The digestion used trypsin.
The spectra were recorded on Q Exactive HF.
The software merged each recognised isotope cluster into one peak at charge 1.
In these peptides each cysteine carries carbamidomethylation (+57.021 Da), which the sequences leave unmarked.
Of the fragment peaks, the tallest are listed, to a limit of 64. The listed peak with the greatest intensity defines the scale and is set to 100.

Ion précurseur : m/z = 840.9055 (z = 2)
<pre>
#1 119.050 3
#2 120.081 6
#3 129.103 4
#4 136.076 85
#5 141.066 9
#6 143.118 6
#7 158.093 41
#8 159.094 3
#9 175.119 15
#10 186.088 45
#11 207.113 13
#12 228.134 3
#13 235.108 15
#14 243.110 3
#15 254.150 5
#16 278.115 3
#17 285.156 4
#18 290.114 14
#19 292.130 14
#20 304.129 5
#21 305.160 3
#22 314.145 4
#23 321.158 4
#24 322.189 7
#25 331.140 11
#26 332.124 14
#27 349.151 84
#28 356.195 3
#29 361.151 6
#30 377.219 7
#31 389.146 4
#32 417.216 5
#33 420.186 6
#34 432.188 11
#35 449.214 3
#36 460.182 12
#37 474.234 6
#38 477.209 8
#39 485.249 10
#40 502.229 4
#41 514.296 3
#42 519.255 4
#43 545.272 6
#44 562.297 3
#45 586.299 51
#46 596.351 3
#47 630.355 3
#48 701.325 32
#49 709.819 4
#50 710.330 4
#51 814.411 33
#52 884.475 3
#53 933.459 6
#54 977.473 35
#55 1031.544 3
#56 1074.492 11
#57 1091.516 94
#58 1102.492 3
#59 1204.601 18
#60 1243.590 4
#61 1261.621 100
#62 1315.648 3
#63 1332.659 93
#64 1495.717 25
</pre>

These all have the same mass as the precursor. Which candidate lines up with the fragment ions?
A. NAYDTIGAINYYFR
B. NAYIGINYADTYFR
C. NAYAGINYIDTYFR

C = NAYAGINYIDTYFR. Number of matched b and y ions: 7 for A, 10 for B and 16 for C.

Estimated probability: 99%
Peak identities: y(10) 1261.62, y(8) 1091.52, y(11) 1332.66, Imm-Y 136.08, b(3) 349.15, y(4) 586.30, b(2) 186.09, a(2) 158.09, y(7) 977.47, y(6) 814.41, y(5) 701.33, y(12) 1495.72, y(9) 1204.60, y(1) 175.12, internal-AY 235.11, internal-YAG 292.13, b(3)-NH3 332.12, internal-AY-CO 207.11, b(5)-NH3 460.18, y(8)-NH3 1074.49, b(3)-H2O 331.14, y(3) 485.25, b(5) 477.21, y(2) 322.19, Imm-F 120.08, b(4) 420.19, a(3) 321.16, internal-GIN 285.16, a(5) 449.21, internal-NY 278.12, internal-AGIN 356.20, a(2) iso1 159.09, y(2)-NH3 305.16, internal-IN 228.13